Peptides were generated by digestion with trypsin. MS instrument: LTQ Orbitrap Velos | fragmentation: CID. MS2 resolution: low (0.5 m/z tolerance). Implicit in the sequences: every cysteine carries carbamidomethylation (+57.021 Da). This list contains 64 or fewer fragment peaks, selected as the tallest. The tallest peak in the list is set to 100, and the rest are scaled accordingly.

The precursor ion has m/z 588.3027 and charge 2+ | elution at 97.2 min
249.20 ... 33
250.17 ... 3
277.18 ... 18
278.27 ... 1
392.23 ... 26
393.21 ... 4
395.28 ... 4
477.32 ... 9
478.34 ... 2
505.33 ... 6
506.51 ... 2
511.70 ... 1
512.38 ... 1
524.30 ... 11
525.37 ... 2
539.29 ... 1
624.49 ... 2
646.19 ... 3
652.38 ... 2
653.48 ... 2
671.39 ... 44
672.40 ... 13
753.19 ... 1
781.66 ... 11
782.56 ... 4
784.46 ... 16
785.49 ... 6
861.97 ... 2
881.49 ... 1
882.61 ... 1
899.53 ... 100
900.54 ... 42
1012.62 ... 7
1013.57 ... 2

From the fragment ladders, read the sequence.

For precursor m/z 588.3027 and charge 2+: neutral mass 1174.591 Da.

y ladder, read from the C-terminal end, beginning with water plus a proton (19.018):
y 395.28: +376.26 = a gap of unknown composition
y 524.30: +129.02 = E
y 671.39: +147.09 = F
y 784.46: +113.07 = L/I
y 899.53: +115.07 = D
y 1012.62: +113.09 = L/I
Step from the final y ion to the whole peptide (MH+): 162.98 = Y

b ions: N-terminus first, starting mass one proton (1.007):
b2 277.18: +276.17 = a gap that may be E + F, or E + M(+15.99), or L/I + Y (this step gives no order)
b3 392.23: +115.05 = D
b4 505.33: +113.10 = L/I
b5 652.38: +147.05 = F

From these steps alone: YLDLFE[376.26 Da]. Read L as L or I.

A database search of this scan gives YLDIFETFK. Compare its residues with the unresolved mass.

376.26: TFK, 376.211 by calculation
Total: 1174.591 Da calculated, 1174.591 Da from the precursor.

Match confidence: secure
Interpreted peaks: 249.20 = a2 | 277.18 = b2 | 392.23 = b3 | 393.21 = b3 M+1 | 395.28 = y3 | 477.32 = a4 | 505.33 = b4 | 506.51 = b4 M+1 | 524.30 = y4 | 525.37 = y4 M+1 | 652.38 = b5 | 671.39 = y5 | 672.40 = y5 M+1 | 784.46 = y6 | 785.49 = y6 M+1 | 881.49 = y7-H2O | 899.53 = y7 | 900.54 = y7 M+1 | 1012.62 = y8 | 1013.57 = y8 M+1